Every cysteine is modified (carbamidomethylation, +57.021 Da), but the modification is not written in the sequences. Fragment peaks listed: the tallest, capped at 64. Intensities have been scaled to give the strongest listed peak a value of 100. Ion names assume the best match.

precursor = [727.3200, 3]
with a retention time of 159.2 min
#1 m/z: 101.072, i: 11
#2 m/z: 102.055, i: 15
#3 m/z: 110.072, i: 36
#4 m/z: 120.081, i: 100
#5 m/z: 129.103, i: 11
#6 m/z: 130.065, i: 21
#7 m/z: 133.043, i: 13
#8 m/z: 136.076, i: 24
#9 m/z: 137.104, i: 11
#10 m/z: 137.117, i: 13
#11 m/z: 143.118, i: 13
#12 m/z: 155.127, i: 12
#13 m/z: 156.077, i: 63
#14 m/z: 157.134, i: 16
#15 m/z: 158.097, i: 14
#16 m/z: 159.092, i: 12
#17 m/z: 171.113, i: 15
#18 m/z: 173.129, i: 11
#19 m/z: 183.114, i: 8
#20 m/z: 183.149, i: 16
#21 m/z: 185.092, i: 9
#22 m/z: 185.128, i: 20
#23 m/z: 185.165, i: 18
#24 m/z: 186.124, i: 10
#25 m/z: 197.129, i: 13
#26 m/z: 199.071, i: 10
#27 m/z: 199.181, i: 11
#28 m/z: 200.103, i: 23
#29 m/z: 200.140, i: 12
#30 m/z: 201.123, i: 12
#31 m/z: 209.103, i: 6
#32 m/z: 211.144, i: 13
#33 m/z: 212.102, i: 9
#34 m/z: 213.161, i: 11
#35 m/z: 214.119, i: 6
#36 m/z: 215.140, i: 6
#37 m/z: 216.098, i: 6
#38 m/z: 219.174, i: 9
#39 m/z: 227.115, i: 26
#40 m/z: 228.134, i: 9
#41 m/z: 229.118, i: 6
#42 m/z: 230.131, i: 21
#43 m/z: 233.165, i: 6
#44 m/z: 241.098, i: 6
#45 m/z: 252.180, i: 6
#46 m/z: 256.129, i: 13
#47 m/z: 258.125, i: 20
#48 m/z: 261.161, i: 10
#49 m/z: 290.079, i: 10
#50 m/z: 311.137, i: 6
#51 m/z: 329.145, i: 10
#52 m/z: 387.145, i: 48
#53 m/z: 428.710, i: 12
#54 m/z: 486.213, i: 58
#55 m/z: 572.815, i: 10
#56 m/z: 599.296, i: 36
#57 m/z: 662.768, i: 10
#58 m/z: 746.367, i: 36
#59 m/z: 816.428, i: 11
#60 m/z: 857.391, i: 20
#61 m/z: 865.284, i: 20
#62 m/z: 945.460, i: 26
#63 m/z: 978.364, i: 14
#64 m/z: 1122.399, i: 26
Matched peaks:
101.072: Q immonium
102.055: E immonium
110.072: H immonium
120.081: F immonium
133.043: C(cam) immonium
156.077: y1
157.134: IA-CO internal
159.092: W immonium
185.092: PS internal
185.128: IA internal
185.165: LV-CO internal
200.103: AQ internal
209.103: y2-H2O
213.161: LV internal
227.115: y2
230.131: a2
233.165: FL-CO internal
256.129: APS internal
258.125: b2
261.161: FL internal
290.079: CE internal
329.145: PSGS internal
387.145: y3
486.213: y4
599.296: y5
746.367: y6
857.391: y7-NH3
945.460: y8
1122.399: b10
Best match: WAPSGSSCCEIAQFLVCAH
Conf.: high
Calculated mass: 2178.9285 Da | Precursor error: +4.4 ppm | Matched intensity: 65% | Bond coverage: 9 of 18 | Source protein: Serine/threonine-protein kinase VRK2 (VRK2, Q86Y07) | Location: 278-296 | Neutral mass: 2178.938 Da | Order not shown by the fragments: W1-A2, P3-E10, A12-Q13

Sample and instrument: The sample was sourced from Homo sapiens. Conditions of this sample: material: formalin-fixed paraffin-embedded tumor tissue; clinical group: diffuse large B-cell lymphoma; mixed: patient tumor and super-SILAC cell line standard; extract: tryptic peptides, strong anion exchange fractionation. Fragmented using HCD.